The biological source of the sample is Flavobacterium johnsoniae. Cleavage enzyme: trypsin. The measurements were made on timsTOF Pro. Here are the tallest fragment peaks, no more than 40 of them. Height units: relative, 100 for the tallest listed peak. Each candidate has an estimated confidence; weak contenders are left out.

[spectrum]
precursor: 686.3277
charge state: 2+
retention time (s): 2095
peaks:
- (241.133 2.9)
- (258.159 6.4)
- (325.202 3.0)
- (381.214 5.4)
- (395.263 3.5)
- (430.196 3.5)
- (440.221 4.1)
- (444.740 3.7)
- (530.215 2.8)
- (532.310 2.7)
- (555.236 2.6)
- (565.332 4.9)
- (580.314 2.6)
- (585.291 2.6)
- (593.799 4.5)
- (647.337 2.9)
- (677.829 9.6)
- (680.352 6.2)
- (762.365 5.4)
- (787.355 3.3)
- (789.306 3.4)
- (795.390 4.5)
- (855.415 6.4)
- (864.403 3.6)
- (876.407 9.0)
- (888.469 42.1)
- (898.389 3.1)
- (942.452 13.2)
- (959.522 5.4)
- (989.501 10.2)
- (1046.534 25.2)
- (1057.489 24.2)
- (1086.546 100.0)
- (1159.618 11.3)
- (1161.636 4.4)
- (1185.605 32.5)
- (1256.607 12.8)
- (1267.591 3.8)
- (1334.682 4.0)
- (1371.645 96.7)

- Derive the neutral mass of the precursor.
  It is 1370.641 Da, since (m/z − 1.00728) × 2 gives that value.

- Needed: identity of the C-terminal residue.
  It is lysine (K).

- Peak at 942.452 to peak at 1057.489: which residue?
  Gap 115.037: aspartate (D), residue mass 115.027.

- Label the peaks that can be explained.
  - y3, 381.214
- y5, 565.332
- y6, 680.352
- y7, 795.390
- y8, 942.452
- y9, 1057.489
- y11, 1256.607
- b4, 430.196
- b7-H2O, 789.306
- prec, 1371.645

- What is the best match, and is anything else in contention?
  DAKDFDDALSFK
ID confidence: 0.99
Also possible: none

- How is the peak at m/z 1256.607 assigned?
  The peak at m/z 1256.607 is the ion y11, which here means the last 11 residues (AKDFDDALSFK), charge 1+.

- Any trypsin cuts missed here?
  missed=1; after K3.

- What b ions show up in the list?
  b4.